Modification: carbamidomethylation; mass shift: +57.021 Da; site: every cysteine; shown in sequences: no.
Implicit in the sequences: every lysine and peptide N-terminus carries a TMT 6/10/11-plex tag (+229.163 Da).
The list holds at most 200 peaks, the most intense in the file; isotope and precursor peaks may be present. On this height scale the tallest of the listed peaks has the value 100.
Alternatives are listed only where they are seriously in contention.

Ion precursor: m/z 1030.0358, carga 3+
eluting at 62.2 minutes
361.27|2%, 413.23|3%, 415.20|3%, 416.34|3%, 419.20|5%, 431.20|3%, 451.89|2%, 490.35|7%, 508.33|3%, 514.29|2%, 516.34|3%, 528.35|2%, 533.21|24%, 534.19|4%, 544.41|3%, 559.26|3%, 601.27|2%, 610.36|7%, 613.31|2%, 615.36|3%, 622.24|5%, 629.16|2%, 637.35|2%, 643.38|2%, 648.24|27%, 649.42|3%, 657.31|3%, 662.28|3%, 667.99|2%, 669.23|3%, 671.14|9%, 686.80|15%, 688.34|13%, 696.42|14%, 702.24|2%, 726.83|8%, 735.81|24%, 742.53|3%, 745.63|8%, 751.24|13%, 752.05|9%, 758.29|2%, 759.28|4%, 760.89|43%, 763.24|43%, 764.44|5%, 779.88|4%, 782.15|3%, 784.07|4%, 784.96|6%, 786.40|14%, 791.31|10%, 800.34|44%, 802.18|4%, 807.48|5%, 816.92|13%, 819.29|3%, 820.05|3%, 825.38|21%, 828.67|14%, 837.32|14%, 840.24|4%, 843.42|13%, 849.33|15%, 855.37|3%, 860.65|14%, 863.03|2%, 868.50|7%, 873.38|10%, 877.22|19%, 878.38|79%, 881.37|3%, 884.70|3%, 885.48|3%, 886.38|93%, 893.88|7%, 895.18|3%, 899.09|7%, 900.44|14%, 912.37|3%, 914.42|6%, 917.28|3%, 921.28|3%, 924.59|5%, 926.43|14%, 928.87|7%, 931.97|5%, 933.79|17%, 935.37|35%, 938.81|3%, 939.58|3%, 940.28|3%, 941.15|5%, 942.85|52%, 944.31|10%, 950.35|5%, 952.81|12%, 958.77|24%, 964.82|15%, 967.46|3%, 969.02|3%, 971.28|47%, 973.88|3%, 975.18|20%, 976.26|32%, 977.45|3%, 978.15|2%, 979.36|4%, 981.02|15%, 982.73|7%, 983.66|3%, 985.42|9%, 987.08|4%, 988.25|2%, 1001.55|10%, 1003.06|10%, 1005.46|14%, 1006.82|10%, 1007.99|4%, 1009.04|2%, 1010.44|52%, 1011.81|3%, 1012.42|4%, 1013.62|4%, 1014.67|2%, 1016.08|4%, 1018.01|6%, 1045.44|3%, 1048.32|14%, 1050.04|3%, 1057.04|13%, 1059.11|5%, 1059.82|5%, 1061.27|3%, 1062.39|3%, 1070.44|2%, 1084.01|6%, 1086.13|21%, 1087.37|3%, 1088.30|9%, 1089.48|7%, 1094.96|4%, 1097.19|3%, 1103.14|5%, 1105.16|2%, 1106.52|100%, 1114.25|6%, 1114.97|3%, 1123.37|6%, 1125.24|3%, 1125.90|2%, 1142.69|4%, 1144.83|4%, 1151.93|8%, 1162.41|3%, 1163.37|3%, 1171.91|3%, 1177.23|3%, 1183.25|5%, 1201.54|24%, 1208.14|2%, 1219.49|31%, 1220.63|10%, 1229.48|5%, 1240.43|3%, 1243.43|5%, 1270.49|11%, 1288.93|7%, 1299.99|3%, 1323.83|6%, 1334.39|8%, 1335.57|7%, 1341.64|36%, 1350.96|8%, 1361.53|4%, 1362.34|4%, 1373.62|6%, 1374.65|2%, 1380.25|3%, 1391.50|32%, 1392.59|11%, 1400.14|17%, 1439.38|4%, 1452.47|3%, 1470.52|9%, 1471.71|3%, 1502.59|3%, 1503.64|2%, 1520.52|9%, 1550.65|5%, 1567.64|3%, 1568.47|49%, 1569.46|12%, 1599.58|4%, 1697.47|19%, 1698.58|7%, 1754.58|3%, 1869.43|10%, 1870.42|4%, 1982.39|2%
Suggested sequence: MES[Phospho]EGGADDS[Phospho]AEEGDLLDDDDNEDR
Reliability: very high
Chemical formula: C110[13C]4H177N30[15N]O63P2S; Calculated monoisotopic mass: 3087.0900 Da; Precursor mass error: -1.4 ppm; Share of listed intensity explained: 57%; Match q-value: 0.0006; Source protein: Heterogeneous nuclear ribonucleoproteins C1/C2 (HNRNPC, P07910); Taxon: Homo sapiens
Assignments:
ion	m/z
b1	361.27
y3	419.20
y4	533.21
y4 isotope	534.19
b3-H3PO4	559.26
y5	648.24
y5 isotope	649.42
b3	657.31
b4-H3PO4	688.34
y12++	696.42
b12-H3PO4++	735.81
y13++	760.89
y6	763.24
y6 isotope	764.44
b4	786.40
b13-H3PO4++	800.34
y14++	825.38
b14-H3PO4++	828.67
b5	843.42
b13++	849.33
y15++	860.65
b7-H3PO4	873.38
y7	878.38
b15-H3PO4++	886.38
b6	900.44
b15-H2O++	926.43
b15++	935.37
b16-H3PO4++	942.85
y16++	944.31
y17-H3PO4++	952.81
b7	971.28
y8-NH3	976.26
y8-NH3 isotope	977.45
y18-H3PO4++	1010.44
b17++	1048.32
b18-H3PO4++	1057.04
y9-H2O	1088.30
y9-H2O isotope	1089.48
y20++	1123.37
b20-H3PO4++	1171.91
b9 or y10-H2O	1201.54
y10	1219.49
y10 isotope	1220.63
b10-H3PO4	1270.49
y11	1334.39
b23-H3PO4++	1350.96
y12	1391.50
y12 isotope	1392.59
b23++	1400.14
b11	1439.38
b12-H3PO4	1470.52
b12-H3PO4 isotope	1471.71
y13	1520.52
b12	1568.47
b12 isotope	1569.46
b13-H3PO4	1599.58
b13	1697.47
b13 isotope	1698.58
b14	1754.58
b15	1869.43
b15 isotope	1870.42

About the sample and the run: Source organism: Homo sapiens. Sample conditions: strain: HEK293T; material: cells; extract: phosphopeptide enrichment (Fe-NTA); fraction: 1. Enzyme used for proteolysis: trypsin. Instrument and fragmentation method: Orbitrap Fusion Lumos, CID. Expect fragment mass errors of up to 0.5 m/z.